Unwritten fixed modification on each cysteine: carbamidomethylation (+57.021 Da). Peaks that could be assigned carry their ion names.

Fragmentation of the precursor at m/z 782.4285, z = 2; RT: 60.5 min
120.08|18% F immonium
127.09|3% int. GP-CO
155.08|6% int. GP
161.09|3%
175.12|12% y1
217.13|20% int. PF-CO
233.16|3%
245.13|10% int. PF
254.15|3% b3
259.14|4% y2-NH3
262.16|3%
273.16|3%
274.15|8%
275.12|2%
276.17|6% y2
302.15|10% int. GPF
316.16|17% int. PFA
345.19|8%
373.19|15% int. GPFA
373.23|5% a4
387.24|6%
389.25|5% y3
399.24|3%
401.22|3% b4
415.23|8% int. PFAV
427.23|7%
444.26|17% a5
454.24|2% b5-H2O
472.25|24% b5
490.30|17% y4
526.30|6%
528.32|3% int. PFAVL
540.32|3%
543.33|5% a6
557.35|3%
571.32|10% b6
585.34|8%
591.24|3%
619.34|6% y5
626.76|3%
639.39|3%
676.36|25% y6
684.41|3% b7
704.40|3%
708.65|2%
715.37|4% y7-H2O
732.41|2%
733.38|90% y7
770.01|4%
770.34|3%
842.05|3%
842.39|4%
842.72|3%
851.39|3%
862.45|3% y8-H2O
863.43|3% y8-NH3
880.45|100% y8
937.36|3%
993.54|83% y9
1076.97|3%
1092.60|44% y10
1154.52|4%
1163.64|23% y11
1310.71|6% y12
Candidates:
1) VGPFAVLFGGETLTR | 99%
Theoretical neutral mass: 1562.8457 Da
Precursor mass error: -2.1 ppm
Intensity explained: 85%
Protein match: Kelch domain-containing protein 9 (KLHDC9, Q8NEP7)
Position in protein: 267-281
Protein's organism: Homo sapiens
Measured neutral mass: 1562.842 Da
Residues whose order the peaks leave open: V1-P3

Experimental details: Species: Homo sapiens. Tandem mass spectra were obtained by HCD.